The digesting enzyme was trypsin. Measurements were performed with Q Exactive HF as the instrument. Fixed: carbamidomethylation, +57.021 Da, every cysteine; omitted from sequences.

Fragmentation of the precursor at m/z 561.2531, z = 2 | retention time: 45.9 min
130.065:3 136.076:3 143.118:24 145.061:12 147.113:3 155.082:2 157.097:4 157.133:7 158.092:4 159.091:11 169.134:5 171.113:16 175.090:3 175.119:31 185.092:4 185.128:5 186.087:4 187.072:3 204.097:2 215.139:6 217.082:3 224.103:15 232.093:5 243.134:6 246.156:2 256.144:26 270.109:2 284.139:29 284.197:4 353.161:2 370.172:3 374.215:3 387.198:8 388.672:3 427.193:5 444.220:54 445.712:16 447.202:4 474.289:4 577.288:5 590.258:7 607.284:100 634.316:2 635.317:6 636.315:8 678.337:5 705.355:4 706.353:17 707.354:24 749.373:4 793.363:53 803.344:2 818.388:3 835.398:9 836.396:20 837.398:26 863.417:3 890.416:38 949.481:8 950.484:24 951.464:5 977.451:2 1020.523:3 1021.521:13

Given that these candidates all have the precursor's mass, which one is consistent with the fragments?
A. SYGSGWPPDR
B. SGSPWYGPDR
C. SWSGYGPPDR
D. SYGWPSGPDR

Choice B, SGSPWYGPDR. For the b and y ions, the match counts are 2 for A, 10 for B, 2 for C and 3 for D.

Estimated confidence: 99%
Labelled peaks: y1 (175.119) | y3 (387.198) | y4 (444.220) | y5 (607.284) | y6 (793.363) | y7 (890.416) | y7++ (445.712) | y8 (977.451) | b2 (145.061) | b3 (232.093) | y1-NH3 (158.092) | y3-NH3 (370.172) | y4-NH3 (427.193) | y5-NH3 (590.258) | y6-NH3++ (388.672) | a3 (204.097) | int GP (155.082) | int SP-CO (157.097) | int SP (185.092) | int PW-CO (256.144) | int GPD (270.109) | int PW (284.139) | int PWY (447.202) | imm. Y (136.076) | imm. W (159.091)